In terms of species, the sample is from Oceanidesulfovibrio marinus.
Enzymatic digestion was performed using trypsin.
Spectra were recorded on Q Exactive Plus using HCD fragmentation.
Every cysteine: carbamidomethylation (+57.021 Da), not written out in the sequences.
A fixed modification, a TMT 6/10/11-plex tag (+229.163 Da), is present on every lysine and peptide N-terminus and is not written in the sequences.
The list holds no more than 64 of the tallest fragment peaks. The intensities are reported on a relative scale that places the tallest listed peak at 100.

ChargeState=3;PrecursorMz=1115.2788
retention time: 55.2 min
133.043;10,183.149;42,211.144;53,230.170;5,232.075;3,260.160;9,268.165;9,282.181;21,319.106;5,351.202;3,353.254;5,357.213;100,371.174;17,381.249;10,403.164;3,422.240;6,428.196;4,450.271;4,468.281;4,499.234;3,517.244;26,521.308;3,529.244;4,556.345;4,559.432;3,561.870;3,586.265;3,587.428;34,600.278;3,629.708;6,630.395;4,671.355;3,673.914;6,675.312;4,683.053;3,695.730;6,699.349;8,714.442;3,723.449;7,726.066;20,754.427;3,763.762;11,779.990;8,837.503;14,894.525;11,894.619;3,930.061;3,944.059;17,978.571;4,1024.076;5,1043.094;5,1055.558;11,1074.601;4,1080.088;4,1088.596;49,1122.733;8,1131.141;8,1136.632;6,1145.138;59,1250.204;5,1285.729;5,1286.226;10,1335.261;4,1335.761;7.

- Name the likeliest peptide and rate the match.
  KPPIIDHSVLDNVCEIPLAVSACPLGA (prob. 99%)

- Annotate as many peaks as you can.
  357.213 y4; 1145.138 b16²⁺; 211.144 int. PI; 1088.596 b15²⁺; 183.149 int. PI-CO; 587.428 b1; 517.244 y5; 282.181 int. PLA; 944.059 b13²⁺; 371.174 int. CPL; 837.503 b11²⁺; 1055.558 y11; 894.525 b12²⁺; 381.249 int. PLAV; 1286.226 b19²⁺ iso1; 133.043 imm(C(cam)); 268.165 int. PLG; 260.160 y3; 779.990 b10²⁺; 1122.733 b6; 1335.761 b20²⁺ iso1; 723.449 b9²⁺; 673.914 b8²⁺; 1136.632 b16-NH3²⁺; 1285.729 b19²⁺; 1250.204 b18²⁺; 1024.076 b14²⁺; 319.106 int. SAC; 230.170 cleaved tag; 468.281 int. PLAVS; 1335.261 b20²⁺; 675.312 y7; 1080.088 b15-NH3²⁺; 428.196 int. CPLG; 630.395 b7²⁺; 714.442 b9-H2O²⁺; 561.870 b6²⁺; 894.619 b4; 232.075 int. AC; 559.432 a1; 403.164 int. CEI

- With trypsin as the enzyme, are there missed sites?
  Count: 0.

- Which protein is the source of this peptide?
  Dissimilatory-type sulfite reductase subunit beta (dsrB, A0A6P1ZKV4), residues 209 to 235.

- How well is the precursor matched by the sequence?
  Theoretical m/z 1115.2768; mass error +1.8 ppm.

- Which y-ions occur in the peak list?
  y3, y4, y5, y7 and y11.